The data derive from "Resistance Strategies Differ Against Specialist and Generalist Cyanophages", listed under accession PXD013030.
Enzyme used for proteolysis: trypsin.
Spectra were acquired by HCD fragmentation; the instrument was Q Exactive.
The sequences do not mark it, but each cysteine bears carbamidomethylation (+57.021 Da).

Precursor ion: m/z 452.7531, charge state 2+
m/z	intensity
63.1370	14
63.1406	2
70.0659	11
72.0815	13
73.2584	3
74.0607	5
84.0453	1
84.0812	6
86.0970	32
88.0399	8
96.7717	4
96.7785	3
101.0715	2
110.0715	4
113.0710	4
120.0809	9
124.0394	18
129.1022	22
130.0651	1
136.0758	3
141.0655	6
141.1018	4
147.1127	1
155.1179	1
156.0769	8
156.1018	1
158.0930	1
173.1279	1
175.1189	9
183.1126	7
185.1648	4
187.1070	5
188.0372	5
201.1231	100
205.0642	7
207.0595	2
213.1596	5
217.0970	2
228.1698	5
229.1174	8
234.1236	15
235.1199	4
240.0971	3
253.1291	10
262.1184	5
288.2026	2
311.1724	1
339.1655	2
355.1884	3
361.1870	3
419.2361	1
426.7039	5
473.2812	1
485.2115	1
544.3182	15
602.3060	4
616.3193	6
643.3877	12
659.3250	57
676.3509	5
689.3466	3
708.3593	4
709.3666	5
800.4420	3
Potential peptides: {"NFVAQGLR": 0.98}
PTMs: none; Chemical formula: C40H65N13O11; Calculated mass: 903.4926 Da; Precursor mass error: -1.1 ppm; Explained intensity: 23%; Bonds covered: 5 of 7; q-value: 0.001
Labelled peaks:
72.0815 imm(V)
84.0453 imm(Q-NH3)
86.0970 imm(L/I)
101.0715 imm(Q)
120.0809 imm(F)
158.0930 y1-NH3
175.1189 y1
234.1236 a2
262.1184 b2
288.2026 y2
361.1870 b3
473.2812 y4
544.3182 y5
643.3877 y6